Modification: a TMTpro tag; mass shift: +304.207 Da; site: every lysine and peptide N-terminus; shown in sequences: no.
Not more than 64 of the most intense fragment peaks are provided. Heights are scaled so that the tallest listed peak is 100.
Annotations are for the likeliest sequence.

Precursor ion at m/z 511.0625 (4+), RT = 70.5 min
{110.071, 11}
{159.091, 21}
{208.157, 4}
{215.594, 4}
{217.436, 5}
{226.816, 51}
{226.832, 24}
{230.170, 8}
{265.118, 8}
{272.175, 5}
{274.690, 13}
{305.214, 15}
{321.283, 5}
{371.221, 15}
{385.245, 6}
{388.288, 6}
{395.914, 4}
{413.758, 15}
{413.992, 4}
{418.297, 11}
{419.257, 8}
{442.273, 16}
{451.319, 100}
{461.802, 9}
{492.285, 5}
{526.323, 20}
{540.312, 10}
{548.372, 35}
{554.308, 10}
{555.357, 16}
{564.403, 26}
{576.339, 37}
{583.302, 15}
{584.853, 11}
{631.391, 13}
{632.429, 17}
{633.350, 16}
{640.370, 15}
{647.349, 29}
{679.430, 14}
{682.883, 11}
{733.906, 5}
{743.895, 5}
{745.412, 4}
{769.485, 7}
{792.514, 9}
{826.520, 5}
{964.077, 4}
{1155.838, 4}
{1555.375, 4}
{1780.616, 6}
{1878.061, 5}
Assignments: y1 +K at 451.319; y2 +L at 564.403; b1 +I at 418.297; b3 +TL at 632.429; b4 +H at 769.485; b4++ at 385.245; b5++ +G at 413.758; b8++ +PLD at 576.339; b9++ +Q at 640.370; H immonium at 110.071; intact tag at 305.214
Best hit: ITLHGPLDQPTLK
Certainty: secure
Alternatives: none
Modified residues: only the fixed ones
Share of listed intensity explained: 36%
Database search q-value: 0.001
Observed mass: 2040.221 Da
Order not fixed by the main ion series: T2-L3, P6-D8, P10-T11

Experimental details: Proteolysis was carried out with trypsin. Spectra were acquired on Orbitrap Fusion Lumos.